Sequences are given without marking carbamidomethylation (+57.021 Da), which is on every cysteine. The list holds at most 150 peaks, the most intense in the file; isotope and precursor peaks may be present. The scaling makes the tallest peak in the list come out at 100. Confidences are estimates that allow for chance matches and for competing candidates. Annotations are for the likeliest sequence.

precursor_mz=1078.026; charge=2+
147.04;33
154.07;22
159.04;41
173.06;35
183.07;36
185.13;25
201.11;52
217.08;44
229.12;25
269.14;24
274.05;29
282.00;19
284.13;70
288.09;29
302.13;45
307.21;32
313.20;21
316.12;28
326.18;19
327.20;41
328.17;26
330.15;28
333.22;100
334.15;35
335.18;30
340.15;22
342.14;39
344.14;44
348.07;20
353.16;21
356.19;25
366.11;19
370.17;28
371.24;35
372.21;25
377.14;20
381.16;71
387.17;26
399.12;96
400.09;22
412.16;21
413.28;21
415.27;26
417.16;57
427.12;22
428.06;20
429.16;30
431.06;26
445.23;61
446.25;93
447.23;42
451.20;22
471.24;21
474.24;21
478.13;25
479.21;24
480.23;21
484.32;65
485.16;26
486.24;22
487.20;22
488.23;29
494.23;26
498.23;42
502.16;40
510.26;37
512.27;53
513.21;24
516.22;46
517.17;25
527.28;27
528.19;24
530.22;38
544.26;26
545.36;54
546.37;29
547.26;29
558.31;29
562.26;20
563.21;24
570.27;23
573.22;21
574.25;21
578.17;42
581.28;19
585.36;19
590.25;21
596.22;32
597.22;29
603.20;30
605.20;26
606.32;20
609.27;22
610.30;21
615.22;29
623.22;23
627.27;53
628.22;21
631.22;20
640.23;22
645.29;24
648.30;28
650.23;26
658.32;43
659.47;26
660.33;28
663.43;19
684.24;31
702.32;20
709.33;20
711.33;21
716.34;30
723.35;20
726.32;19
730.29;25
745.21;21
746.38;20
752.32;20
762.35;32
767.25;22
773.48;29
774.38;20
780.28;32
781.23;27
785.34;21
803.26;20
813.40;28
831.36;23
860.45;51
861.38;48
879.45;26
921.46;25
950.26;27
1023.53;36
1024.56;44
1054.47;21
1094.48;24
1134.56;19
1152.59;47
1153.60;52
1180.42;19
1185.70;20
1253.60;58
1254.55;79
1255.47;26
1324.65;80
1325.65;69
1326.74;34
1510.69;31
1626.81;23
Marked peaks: y1 +K 147.04, y3 +SV 333.22, y4 +L 446.25, y5 +V 545.36, y6 +L 658.32, y7 +D 773.48, y8 +S 860.45, y9 +Y 1023.53, y10 +E 1152.59, y11 +T 1253.60, y12 +A 1324.65, y13 +W 1510.69, b2 +EA 201.11, b3 +T 302.13, b4 +D 417.16, b5 +L 530.22, b6 +D 645.29, b7 +W 831.36, y2-17 229.12, y10-18 1134.56, b2-18 183.07, b3-18 284.13, b4-18 399.12, a2 173.06, a3 274.05, a7 803.26, b5-18 or y9^2+ 512.27, b6-18 or y11^2+ 627.27, b7-18 or y14^2+ 813.40, Imm-W 159.04, b4-18 isotope 400.09, y12 isotope 1325.65
Proposed peptides:
  EATDLDWATEYSDLVLSVK (99%)
Mods: none
Elemental formula: C96H147N21O35
Share of listed intensity explained: 31%
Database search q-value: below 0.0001
Protein match: Gamma-glutamyl phosphate reductase (proA, Q112S1)
Position in protein: 302-320
Species: Trichodesmium erythraeum
Observed mass: 2154.037 Da
Residues the ladder does not order: E1-A2, S17-V18

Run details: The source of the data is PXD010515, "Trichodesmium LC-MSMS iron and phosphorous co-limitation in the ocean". Source organism: Trichodesmium erythraeum IMS101. Sample conditions: strain: IMS101. Protein digestion was performed with trypsin. Data acquired on Orbitrap Fusion. Fragment tolerance: 0.5 m/z.